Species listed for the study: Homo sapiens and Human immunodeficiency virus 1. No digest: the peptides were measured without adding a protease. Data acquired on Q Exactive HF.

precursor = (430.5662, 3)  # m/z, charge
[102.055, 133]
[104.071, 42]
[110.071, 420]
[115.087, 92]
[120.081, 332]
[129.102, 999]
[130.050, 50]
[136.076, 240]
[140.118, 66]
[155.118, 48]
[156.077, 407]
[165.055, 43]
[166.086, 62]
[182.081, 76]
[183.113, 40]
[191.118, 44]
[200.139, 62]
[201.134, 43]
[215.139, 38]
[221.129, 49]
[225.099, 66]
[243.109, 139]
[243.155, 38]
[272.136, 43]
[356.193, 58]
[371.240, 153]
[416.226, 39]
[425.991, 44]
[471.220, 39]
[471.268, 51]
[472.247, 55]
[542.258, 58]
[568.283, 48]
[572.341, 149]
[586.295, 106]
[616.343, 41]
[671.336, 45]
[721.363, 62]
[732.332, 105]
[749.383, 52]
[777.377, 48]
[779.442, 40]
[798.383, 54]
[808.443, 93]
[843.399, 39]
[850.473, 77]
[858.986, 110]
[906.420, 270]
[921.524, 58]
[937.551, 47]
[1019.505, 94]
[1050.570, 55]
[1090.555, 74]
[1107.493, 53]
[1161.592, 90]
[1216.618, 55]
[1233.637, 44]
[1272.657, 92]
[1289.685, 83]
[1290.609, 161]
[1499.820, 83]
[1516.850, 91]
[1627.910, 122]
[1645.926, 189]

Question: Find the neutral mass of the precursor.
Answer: Using (m/z − 1.00728) × 3, the mass is 1288.677 Da.

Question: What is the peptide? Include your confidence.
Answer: KAFSGKSDLISH (very high)

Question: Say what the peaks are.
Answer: imm. H 110.071 | imm. F 120.081 | y1 156.077 | b2-NH3 183.113 | b2 200.139 | y2-H2O 225.099 | y2 243.109 | y3 356.193 | b4-H2O 416.226 | y9^2+ 472.247 | y6 671.336 | y10 1090.555 | y11 1161.592 | precursor 1289.685
Probably co-isolated: RDAKDYADSIH/3 at m/z 430.87, with b2 272.136 | y4 471.220 | b4 471.268 | y5 542.258 | b5 586.295